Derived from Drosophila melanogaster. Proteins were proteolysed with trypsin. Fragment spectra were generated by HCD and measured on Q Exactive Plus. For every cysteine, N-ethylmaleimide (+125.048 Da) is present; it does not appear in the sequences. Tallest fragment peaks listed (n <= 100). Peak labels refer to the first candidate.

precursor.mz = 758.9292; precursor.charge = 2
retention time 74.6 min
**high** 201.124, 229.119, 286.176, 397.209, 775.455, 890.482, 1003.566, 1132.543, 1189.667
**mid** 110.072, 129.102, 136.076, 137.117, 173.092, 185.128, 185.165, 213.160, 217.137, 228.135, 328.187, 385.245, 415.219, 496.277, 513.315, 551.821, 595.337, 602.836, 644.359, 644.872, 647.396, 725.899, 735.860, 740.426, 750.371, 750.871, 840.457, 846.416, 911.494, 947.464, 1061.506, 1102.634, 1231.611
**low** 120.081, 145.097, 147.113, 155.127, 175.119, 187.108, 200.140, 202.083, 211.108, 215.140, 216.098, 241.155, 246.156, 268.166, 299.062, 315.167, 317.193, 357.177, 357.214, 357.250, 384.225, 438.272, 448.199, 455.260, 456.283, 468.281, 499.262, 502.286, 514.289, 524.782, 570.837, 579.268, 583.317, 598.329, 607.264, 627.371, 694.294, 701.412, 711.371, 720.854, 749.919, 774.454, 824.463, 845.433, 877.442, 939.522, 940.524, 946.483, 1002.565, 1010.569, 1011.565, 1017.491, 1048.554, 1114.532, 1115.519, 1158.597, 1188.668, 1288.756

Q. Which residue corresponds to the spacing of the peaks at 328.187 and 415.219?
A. The observed gap, 87.032, agrees with the residue mass of serine (S), 87.032.

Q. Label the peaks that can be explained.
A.
- 185.128: y1
- 647.396: y5
- 775.455: y6
- 890.482: y7
- 1003.566: y8
- 502.286: y8++
- 1102.634: y9
- 551.821: y9++
- 1189.667: y10
- 595.337: y10++
- 644.872: y11++
- 701.412: y12++
- 229.119: b2
- 328.187: b3
- 415.219: b4
- 514.289: b5
- 627.371: b6
- 211.108: b2-H2O
- 397.209: b4-H2O
- 496.277: b5-H2O
- 201.124: a2
- 749.919: precursor-H2O++
- 185.165: int LV-CO
- 187.108: int VS
- 213.160: int LV
- 268.166: int VSV-H2O
- 286.176: int VSV
- 357.177: int IDQ

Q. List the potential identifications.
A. DLVSVIDQPQTK(+8.01)R(+10.01) [secure]

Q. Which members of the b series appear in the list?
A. b2, b3, b4, b5 and b6.

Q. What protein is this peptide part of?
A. RE12073p (Trabd, Q9VG01), residues 211 to 223.

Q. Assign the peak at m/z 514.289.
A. Identity of m/z 514.289: b5 - the first 5 residues (DLVSV), charge 1+.